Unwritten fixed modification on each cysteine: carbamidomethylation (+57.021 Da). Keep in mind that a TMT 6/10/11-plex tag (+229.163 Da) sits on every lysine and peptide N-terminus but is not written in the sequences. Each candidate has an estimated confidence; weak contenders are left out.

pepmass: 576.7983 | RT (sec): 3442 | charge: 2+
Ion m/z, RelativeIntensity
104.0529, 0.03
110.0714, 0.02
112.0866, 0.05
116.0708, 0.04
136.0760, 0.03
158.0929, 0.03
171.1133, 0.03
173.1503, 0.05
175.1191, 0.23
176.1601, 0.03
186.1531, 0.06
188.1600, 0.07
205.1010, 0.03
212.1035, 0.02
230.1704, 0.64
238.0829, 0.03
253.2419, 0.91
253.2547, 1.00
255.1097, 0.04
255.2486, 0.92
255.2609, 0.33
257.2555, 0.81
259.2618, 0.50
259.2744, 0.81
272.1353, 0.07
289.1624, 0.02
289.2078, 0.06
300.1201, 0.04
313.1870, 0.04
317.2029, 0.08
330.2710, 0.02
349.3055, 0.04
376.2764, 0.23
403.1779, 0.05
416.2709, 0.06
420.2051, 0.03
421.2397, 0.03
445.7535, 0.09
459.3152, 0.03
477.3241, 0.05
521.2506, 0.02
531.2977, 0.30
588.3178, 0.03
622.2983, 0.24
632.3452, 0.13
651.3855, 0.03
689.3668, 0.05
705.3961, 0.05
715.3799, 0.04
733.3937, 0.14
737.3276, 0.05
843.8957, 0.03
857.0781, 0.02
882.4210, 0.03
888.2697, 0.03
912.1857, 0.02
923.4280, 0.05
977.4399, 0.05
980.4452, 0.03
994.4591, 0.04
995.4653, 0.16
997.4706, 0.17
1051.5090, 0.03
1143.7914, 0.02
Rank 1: SVDTTMNR
Reliability: 0.99
PTMs: only the fixed ones
Formula: C43[13C]4H82N13[15N]O17S
Calculated mass: 1151.5808 Da
Order not shown by the fragments: none
Matched peaks: 175.1191 -> y1 +R | 289.1624 -> y2 +N | 420.2051 -> y3 +M | 521.2506 -> y4 +T | 622.2983 -> y5 +T | 737.3276 -> y6 +D | 317.2029 -> b1 +S | 416.2709 -> b2 +V | 531.2977 -> b3 +D | 632.3452 -> b4 +T | 733.3937 -> b5 +T | 158.0929 -> y1-NH3 | 272.1353 -> y2-NH3 | 403.1779 -> y3-NH3 | 715.3799 -> b5-H2O | 289.2078 -> a1 | 705.3961 -> a5 | 104.0529 -> immonium M | 112.0866 -> immonium R-NH3 | 230.1704 -> whole tag

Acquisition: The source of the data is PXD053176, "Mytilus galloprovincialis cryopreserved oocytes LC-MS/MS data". The sample under study is from Mytilus galloprovincialis. Recorded for this sample: material: oocytes; multiplexed conditions: seawater control, DMSO 1.5 M, ethylene glycol 1.5 M, each cryoprotectant with flash freezing or monitored slow freezing; fraction: 2. The enzyme used for digestion was trypsin. MS instrument: LTQ Orbitrap Elite.